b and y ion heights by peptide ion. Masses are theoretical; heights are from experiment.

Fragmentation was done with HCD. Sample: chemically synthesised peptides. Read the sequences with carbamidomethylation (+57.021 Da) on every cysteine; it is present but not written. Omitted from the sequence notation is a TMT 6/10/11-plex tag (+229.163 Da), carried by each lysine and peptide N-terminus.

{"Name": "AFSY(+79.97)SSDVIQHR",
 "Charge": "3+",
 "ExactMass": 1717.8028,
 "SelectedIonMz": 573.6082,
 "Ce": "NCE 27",
 "MZ": [175.119, 220.622, 277.164, 301.207, 312.178, 326.698, 384.212, 427.728, 440.236, 448.276, 471.244, 535.308, 553.320, 652.389, 767.416, 772.853, 778.337, 854.448, 865.369, 941.480, 952.401, 1067.428, 1166.497, 1279.581],
 "int": [23, 7, 23, 4, 37, 41, 20, 23, 84, 22, 13, 17, 100, 25, 27, 6, 26, 10, 14, 14, 9, 59, 19, 4],
 "assignment": ["y1", "y3^2+", "y4^2+", "b1", "y2", "y5^2+", "y6^2+", "y7^2+", "y3", "b2", "y8^2+", "b3", "y4", "y5", "y6", "b11^2+", "b4", "y7", "b5", "y8", "b6", "b7", "b8", "b9"]}

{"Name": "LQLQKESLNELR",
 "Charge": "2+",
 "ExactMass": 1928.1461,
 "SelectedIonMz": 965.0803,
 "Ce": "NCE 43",
 "MZ": [175.119, 288.203, 343.254, 417.246, 471.313, 531.289, 584.397, 599.882, 609.356, 643.398, 644.373, 699.940, 712.456, 731.405, 756.961, 821.482, 860.447, 878.024, 1069.713, 1198.756, 1217.705, 1285.788, 1345.764, 1458.848, 1586.906],
 "int": [84, 83, 94, 8, 100, 11, 28, 11, 2, 12, 8, 4, 30, 33, 10, 5, 8, 2, 2, 5, 6, 4, 3, 5, 3],
 "assignment": ["y1", "y2", "b1", "y3", "b2", "y4", "b3", "b6^2+", "y8^2+", "b7^2+", "y5", "b8^2+", "b4", "y6", "b9^2+", "b10^2+", "y7", "b11^2+", "b5", "b6", "y8", "b7", "y9", "y10", "y11"]}

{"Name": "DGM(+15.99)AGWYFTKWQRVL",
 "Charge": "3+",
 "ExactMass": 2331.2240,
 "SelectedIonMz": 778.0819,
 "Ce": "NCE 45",
 "MZ": [231.170, 345.197, 387.271, 402.219, 515.330, 529.837, 549.254, 580.361, 620.291, 653.895, 677.313, 701.409, 735.427, 856.977, 863.392, 892.496, 1058.667, 1159.715, 1306.783, 1469.847],
 "int": [24, 100, 27, 65, 26, 37, 29, 6, 8, 10, 34, 32, 8, 6, 8, 11, 15, 18, 16, 13],
 "assignment": ["y2", "b1", "y3", "b2", "y4", "y6^2+", "b3", "y7^2+", "b4", "y8^2+", "b5", "y5", "y9^2+", "y11^2+", "b6", "y12^2+", "y6", "y7", "y8", "y9"]}

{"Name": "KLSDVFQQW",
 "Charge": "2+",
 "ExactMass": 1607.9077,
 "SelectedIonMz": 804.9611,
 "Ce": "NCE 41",
 "MZ": [205.097, 451.789, 501.323, 574.858, 587.428, 638.887, 700.512, 787.544, 902.571, 1001.640, 1148.708, 1276.767],
 "int": [4, 100, 14, 9, 9, 6, 3, 2, 29, 6, 3, 1],
 "assignment": ["y1", "b4^2+", "b5^2+", "b6^2+", "b1", "b7^2+", "b2", "b3", "b4", "b5", "b6", "b7"]}

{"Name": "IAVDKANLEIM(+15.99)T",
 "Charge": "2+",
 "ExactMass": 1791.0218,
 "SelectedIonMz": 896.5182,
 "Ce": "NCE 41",
 "MZ": [267.101, 343.254, 380.185, 414.291, 513.360, 528.845, 585.866, 628.387, 642.408, 706.929, 763.471, 985.645, 1056.682, 1170.725, 1283.809, 1412.851],
 "int": [5, 38, 2, 34, 19, 11, 86, 90, 42, 100, 13, 8, 5, 13, 2, 5],
 "assignment": ["y2", "b1", "y3", "b2", "b3", "b6^2+", "b7^2+", "b4", "b8^2+", "b9^2+", "b10^2+", "b5", "b6", "b7", "b8", "b9"]}

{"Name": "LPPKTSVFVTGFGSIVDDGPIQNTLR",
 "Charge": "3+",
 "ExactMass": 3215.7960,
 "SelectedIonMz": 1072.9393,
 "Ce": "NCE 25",
 "MZ": [343.254, 714.455, 764.979, 793.490, 867.024, 895.534, 898.510, 939.050, 995.593, 1013.537, 1045.127, 1102.640, 1128.564, 1160.154, 1227.633, 1437.782, 1484.770],
 "int": [43, 29, 43, 14, 43, 14, 71, 29, 57, 29, 43, 29, 43, 100, 43, 57, 14],
 "assignment": ["b1", "b9^2+", "b10^2+", "b11^2+", "b12^2+", "b13^2+", "y8", "b14^2+", "b15^2+", "y9", "b16^2+", "b17^2+", "y10", "b18^2+", "y11", "y25^2+", "y14"]}

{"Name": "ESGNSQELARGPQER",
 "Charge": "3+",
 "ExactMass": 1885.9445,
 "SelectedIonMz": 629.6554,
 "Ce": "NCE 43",
 "MZ": [175.119, 265.140, 293.651, 304.162, 359.213, 371.701, 407.220, 432.220, 446.245, 463.762, 503.266, 528.283, 529.273, 586.294, 592.313, 617.309, 635.829, 651.336, 679.847, 692.850, 704.341, 721.361, 728.373, 742.395, 764.877, 792.402, 813.433, 832.400, 856.924, 961.442, 1074.526, 1145.564],
 "int": [100, 2, 1, 8, 28, 3, 5, 3, 15, 26, 28, 4, 18, 54, 3, 49, 5, 8, 4, 2, 22, 9, 2, 2, 21, 6, 1, 13, 12, 15, 2, 2],
 "assignment": ["y1", "y4^2+", "y5^2+", "y2", "b1", "y6^2+", "y7^2+", "y3", "b2", "y8^2+", "b3", "y9^2+", "y4", "y5", "y10^2+", "b4", "y11^2+", "b10^2+", "b11^2+", "y12^2+", "b5", "y13^2+", "b12^2+", "y6", "y14^2+", "b13^2+", "y7", "b6", "b14^2+", "b7", "b8", "b9"]}

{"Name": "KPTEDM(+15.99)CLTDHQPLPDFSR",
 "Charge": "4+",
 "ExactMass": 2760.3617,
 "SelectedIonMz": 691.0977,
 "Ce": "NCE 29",
 "MZ": [175.119, 294.218, 311.153, 409.219, 416.222, 457.789, 515.303, 524.246, 548.780, 587.428, 588.820, 601.632, 621.299, 644.318, 668.836, 676.669, 714.364, 725.378, 734.383, 775.902, 785.057, 831.436, 833.415, 866.893, 901.945, 959.495, 965.974, 1096.553],
 "int": [3, 7, 3, 16, 2, 2, 11, 1, 3, 4, 3, 13, 25, 31, 5, 2, 3, 4, 4, 3, 2, 100, 34, 1, 8, 6, 3, 2],
 "assignment": ["y1", "b1^2+", "y5^2+", "y3", "y7^2+", "b4^2+", "b5^2+", "y4", "y9^2+", "b1", "b6^2+", "b11^3+", "y5", "b12^3+", "b7^2+", "b13^3+", "b14^3+", "b8^2+", "y6", "b9^2+", "b16^3+", "y7", "b10^2+", "y14^2+", "b11^2+", "y8", "b12^2+", "y9"]}

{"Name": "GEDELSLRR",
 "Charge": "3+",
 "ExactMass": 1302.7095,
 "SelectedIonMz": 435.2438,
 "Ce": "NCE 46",
 "MZ": [175.119, 222.656, 266.172, 287.192, 322.714, 331.220, 387.235, 416.234, 444.304, 444.749, 531.261, 531.336, 660.304, 773.388],
 "int": [76, 2, 4, 16, 8, 2, 7, 33, 1, 2, 100, 4, 19, 1],
 "assignment": ["y1", "y3^2+", "y4^2+", "b1", "y5^2+", "y2", "y6^2+", "b2", "y3", "y7^2+", "b3", "y4", "b4", "b5"]}

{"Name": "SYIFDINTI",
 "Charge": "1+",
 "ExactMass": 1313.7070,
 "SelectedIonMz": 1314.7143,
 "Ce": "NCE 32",
 "MZ": [317.202, 480.266, 593.350, 740.418, 855.445, 968.529, 1082.572, 1183.620],
 "int": [12, 33, 35, 16, 100, 17, 12, 4],
 "assignment": ["b1", "b2", "b3", "b4", "b5", "b6", "b7", "b8"]}

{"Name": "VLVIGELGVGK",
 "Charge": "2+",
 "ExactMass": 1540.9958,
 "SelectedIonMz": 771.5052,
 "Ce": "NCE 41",
 "MZ": [329.239, 376.276, 433.297, 442.323, 532.366, 541.391, 589.387, 654.475, 702.471, 711.497, 831.514, 840.539, 888.535, 953.623, 1001.619, 1010.645, 1100.688, 1109.713, 1213.772],
 "int": [81, 17, 44, 100, 12, 71, 31, 20, 20, 13, 6, 21, 30, 6, 17, 9, 7, 3, 6],
 "assignment": ["b1", "y1", "y2", "b2", "y3", "b3", "y4", "b4", "y5", "b5", "y6", "b6", "y7", "b7", "y8", "b8", "y9", "b9", "y10"]}

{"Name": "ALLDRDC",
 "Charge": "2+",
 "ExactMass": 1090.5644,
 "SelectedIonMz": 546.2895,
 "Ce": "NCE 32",
 "MZ": [179.048, 294.075, 301.207, 399.755, 414.291, 450.177, 457.269, 527.375, 565.203, 642.402, 678.288, 791.372],
 "int": [28, 30, 34, 28, 23, 75, 100, 32, 7, 84, 13, 22],
 "assignment": ["y1", "y2", "b1", "b5^2+", "b2", "y3", "b6^2+", "b3", "y4", "b4", "y5", "y6"]}

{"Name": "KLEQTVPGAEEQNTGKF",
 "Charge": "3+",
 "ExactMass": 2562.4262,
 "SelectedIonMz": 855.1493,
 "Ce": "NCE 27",
 "MZ": [415.281, 479.310, 529.834, 579.368, 580.366, 656.405, 681.413, 691.924, 703.859, 753.393, 756.445, 795.456, 820.967, 884.996, 923.515, 942.017, 992.541, 1052.557, 1058.661, 1157.729, 1181.600, 1309.659, 1406.711],
 "int": [7, 4, 37, 100, 15, 4, 9, 9, 52, 2, 9, 11, 9, 7, 7, 4, 2, 7, 7, 24, 4, 2, 17],
 "assignment": ["b3^2+", "b4^2+", "b5^2+", "b6^2+", "y3", "b8^2+", "y4", "b9^2+", "y11^2+", "y12^2+", "b10^2+", "y5", "b11^2+", "b12^2+", "y6", "b13^2+", "b14^2+", "y7", "b5", "b6", "y8", "y10", "y11"]}